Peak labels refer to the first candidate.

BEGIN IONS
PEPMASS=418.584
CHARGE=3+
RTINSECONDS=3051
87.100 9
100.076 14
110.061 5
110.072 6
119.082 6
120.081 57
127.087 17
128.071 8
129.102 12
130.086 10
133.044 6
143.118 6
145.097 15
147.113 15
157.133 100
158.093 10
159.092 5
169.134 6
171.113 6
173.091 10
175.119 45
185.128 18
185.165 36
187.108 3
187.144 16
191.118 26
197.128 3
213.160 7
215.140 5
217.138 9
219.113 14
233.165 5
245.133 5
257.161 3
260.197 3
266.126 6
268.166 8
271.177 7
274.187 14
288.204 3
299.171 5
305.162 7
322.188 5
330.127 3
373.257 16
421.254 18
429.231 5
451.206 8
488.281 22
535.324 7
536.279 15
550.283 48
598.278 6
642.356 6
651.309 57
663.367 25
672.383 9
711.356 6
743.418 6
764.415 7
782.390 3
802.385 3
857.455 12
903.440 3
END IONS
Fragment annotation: 147.113 y1 | 260.197 y2 | 535.324 y4 | 268.166 y4(2+) | 672.383 y5 | 743.418 y6 | 857.455 y7 | 429.231 y7(2+) | 213.160 b2 | 129.102 y1-18 | 130.086 y1-17 | 185.165 a2 | 299.171 internal AIN | 451.206 internal NAHQ | 110.072 Imm-H | 120.081 Imm-F
Likeliest peptide: IVAINAHQFLK (secure)
Calculated monoisotopic mass: 1252.7292 Da
Matched intensity: 24%
Protein: rRNA 2'-O-methyltransferase fibrillarin (DPMN_058230, A0A9D4HF98)
Protein positions: 272-282
Species: Dreissena polymorpha
Observed mass: 1252.730 Da
Order taken from the database: I1-V2, A3-I4, Q8-F9

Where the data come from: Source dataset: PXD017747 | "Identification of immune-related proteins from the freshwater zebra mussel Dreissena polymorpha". Organism of origin: Dreissena polymorpha. Digestion enzyme: trypsin. Spectra from Q Exactive HF.